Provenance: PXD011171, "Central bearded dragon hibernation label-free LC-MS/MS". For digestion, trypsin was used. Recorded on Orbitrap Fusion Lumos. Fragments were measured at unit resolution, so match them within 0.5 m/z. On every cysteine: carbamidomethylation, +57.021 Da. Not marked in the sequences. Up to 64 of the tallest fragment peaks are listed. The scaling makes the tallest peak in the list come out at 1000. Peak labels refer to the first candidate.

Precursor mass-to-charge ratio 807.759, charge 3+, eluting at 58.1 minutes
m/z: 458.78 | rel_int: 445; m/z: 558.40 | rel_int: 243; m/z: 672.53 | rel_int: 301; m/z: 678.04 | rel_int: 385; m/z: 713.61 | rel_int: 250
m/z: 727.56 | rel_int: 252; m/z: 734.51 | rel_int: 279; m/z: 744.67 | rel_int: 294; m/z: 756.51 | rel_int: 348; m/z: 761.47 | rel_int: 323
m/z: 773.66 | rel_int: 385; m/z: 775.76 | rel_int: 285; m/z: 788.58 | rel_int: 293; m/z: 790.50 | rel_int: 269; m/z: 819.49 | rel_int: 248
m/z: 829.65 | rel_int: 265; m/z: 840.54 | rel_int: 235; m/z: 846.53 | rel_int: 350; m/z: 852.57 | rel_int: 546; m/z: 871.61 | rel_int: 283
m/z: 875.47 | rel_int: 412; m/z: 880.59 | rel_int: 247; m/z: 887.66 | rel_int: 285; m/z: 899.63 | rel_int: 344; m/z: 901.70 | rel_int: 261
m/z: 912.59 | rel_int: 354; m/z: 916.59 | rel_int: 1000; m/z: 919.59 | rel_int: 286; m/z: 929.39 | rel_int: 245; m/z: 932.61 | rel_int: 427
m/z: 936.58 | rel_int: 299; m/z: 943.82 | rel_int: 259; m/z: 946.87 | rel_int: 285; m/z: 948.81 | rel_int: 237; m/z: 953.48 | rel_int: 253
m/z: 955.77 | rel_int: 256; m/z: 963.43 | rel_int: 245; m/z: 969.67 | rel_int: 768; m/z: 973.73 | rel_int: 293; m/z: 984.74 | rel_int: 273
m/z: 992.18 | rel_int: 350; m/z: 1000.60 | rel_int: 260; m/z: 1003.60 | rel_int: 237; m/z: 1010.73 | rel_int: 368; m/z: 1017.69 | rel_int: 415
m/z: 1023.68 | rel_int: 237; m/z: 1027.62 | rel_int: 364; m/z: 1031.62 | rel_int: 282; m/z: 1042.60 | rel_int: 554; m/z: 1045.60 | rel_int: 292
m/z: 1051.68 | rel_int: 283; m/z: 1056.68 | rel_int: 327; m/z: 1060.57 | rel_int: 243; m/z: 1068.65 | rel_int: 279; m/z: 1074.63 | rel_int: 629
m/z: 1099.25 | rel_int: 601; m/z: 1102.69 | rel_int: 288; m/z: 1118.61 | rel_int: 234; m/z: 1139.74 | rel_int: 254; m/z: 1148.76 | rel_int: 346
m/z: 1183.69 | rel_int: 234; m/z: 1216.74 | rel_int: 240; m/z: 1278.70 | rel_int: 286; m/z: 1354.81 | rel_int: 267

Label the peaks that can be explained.
b6+ (558.40), y6+ (672.53), a8+ (734.51), y7+ (819.49), b18++ (875.47), y8+ (916.59), b10+ or y18++ (932.61), y9-NH3+ (1000.60), y9+ or y20++ (1017.69), b11-H2O+ (1027.62), b11+ (1045.60), y10+ (1074.63), b12+ (1102.69), b13+ (1216.74)

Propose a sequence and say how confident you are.
1. ASKTAVGFIGLGNMGTPM[+15.9949]AQNLVK	95%

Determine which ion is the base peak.
The peak at m/z 916.59 is assigned to y8+, which represents the last 8 residues (PMAQNLVK), charge 1+.

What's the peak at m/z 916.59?
The m/z 916.59 peak is y8+, meaning the last 8 residues (PMAQNLVK), charge 1+.

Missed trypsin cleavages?
The count is 1, after K3.